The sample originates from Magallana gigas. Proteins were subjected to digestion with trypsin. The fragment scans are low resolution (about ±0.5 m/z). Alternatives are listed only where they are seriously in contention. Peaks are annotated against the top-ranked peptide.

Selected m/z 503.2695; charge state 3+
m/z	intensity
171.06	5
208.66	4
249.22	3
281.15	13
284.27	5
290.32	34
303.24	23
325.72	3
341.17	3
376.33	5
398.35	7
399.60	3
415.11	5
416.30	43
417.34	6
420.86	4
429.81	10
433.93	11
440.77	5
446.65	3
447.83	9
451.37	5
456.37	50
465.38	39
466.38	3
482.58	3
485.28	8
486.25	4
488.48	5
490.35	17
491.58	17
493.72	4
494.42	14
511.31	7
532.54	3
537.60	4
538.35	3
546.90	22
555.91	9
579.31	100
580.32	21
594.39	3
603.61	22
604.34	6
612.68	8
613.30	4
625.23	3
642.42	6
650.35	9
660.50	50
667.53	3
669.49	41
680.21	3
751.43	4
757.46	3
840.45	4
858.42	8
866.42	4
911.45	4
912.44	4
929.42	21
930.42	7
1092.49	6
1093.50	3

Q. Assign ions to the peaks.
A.
303.24: y(2) +QR
416.30: y(3) +I
208.66: y(3)^2
579.31: y(4) +Y
290.32: y(4)^2
650.35: y(5) +A
325.72: y(5)^2
751.43: y(6) +T
376.33: y(6)^2
866.42: y(7) +D
433.93: y(7)^2
555.91: y(9)^2 +IM
612.68: y(10)^2 +N
669.49: y(11)^2 +L
171.06: b(2) +GL
284.27: b(3) +L
511.31: b(5) +NI
642.42: b(6) +M
757.46: b(7) +D
858.42: b(8) +T
429.81: b(8)^2
929.42: b(9) +A
465.38: b(9)^2
1092.49: b(10) +Y
603.61: b(11)^2 +I
667.53: b(12)^2 +Q
490.35: y(8)-18^2
660.50: y(11)-18^2
840.45: b(8)-18
911.45: b(9)-18
456.37: b(9)-18^2
546.90: b(10)^2 or y(9)-18^2
417.34: y(3) iso1
580.32: y(4) iso1
930.42: b(9) iso1

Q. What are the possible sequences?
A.
* GLLNIMDTAYIQR	confident